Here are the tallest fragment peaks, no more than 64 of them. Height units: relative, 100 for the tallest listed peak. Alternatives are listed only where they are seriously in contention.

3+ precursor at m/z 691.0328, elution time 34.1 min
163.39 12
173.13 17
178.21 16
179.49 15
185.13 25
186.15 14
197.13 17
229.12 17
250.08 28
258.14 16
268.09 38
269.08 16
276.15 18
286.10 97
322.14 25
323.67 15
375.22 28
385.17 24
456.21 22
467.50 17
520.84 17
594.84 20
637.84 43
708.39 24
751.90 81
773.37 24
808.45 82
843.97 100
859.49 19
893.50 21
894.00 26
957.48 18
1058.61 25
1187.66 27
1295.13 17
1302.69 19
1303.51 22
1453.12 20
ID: [+42.0106]-ENVALSIDEAKENKIVEK (probable)
Mods: acetylation on the N-terminus | Chemical formula: C89H151N23O33 | Precursor error: -3.8 ppm | Bond coverage: 11 of 17 | Protein's organism: Flavobacterium johnsoniae | Neutral mass: 2070.077 Da | Order taken from the database: E1-N2, A10-K11, E12-I15, E17-K18
Peaks accounted for:
internal-AL	185.13
internal-ID	229.12
y2-H2O	258.14
b2-H2O	268.09
b2-NH3	269.08
y2	276.15
b2	286.10
y3	375.22
b3	385.17
b4	456.21
y12++	708.39
y13++	751.90
y14++	808.45
y15++	843.97
y7	859.49
y16++	893.50
y16++ iso1	894.00
y9	1058.61
y10	1187.66
y11	1302.69

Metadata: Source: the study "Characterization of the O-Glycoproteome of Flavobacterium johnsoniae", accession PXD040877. The sample was taken from Flavobacterium johnsoniae UW101. Conditions of this sample: strain: UW101; extract: SDS-PAGE gel bands, trypsin digest. The proteins were cleaved with trypsin. Which instrument? Orbitrap Fusion Lumos.